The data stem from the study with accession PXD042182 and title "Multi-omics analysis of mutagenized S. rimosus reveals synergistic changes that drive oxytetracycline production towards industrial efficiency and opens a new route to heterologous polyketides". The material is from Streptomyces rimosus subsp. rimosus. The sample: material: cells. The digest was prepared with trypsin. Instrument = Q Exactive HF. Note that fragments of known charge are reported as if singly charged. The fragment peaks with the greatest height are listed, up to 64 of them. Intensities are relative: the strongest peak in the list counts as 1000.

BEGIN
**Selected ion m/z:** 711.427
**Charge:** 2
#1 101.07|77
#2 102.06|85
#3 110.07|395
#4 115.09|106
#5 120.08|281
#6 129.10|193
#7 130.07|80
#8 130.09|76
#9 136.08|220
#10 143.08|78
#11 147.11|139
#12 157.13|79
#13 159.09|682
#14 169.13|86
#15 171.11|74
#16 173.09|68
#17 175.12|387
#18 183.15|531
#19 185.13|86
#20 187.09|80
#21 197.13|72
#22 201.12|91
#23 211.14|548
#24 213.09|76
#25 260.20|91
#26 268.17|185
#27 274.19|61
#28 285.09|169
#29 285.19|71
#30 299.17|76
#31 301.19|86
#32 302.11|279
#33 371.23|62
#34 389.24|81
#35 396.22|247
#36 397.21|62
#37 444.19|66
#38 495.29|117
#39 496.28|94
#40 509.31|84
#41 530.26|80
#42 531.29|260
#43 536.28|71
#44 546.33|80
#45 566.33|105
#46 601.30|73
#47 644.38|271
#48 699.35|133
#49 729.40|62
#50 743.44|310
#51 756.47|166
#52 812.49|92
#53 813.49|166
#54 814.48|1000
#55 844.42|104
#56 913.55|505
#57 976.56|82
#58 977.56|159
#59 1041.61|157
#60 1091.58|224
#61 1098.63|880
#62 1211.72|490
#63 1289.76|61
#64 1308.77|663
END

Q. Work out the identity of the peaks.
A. y1+ (175.12); y5+ (531.29); y6+ (644.38); y7+ (743.44); y8+ (814.48); y9+ (913.55); y10+ (1041.61); y11+ (1098.63); y12+ (1211.72); y13+ (1308.77); b2+ (211.14); b5+ (509.31); a2+ (183.15); int. AL-CO (157.13); int. LG (171.11); int. AL (185.13); int. PLG (268.17); int. LGQ (299.17); int. PLGQ (396.22); int. PLGQV (495.29); int. PLGQVA (566.33); Imm-Q (101.07)

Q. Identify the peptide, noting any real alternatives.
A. IPLGQVAVLGALDR
ID confidence: very high

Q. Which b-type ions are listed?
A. b2 and b5.